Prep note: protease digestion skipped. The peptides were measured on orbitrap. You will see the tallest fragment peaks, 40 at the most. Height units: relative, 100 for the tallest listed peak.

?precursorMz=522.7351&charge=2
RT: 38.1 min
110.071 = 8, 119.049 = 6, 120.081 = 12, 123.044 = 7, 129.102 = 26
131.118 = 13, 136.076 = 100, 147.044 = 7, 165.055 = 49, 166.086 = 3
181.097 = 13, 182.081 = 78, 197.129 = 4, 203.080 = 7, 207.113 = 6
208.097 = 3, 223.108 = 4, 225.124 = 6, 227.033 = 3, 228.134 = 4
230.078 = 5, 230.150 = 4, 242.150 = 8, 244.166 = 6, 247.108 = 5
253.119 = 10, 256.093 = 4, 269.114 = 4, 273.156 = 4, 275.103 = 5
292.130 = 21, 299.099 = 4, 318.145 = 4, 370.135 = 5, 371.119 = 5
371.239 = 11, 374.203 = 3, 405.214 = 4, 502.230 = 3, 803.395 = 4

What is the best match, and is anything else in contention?
YQLNDSAAY
ID confidence: confident

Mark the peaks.
136.076 imm. Y | 182.081 y1 | 228.134 internal-LN | 230.078 internal-ND | 242.150 internal-QL | 253.119 y2 | 275.103 b2-NH3 | 292.130 b2 | 405.214 b3 | 502.230 b4-NH3

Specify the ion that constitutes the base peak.
The signal at m/z 136.076 corresponds to imm. Y, namely the immonium ion of tyrosine.

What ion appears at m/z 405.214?
You are looking at b3 at m/z 405.214, which corresponds to the first 3 residues (YQL), charge 1+.

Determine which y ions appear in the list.
y1 and y2.

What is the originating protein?
Guanine nucleotide-binding protein G(t) subunit alpha-3 (GNAT3, A8MTJ3), residues 146 to 154; it is shared, with other genes numbering 2.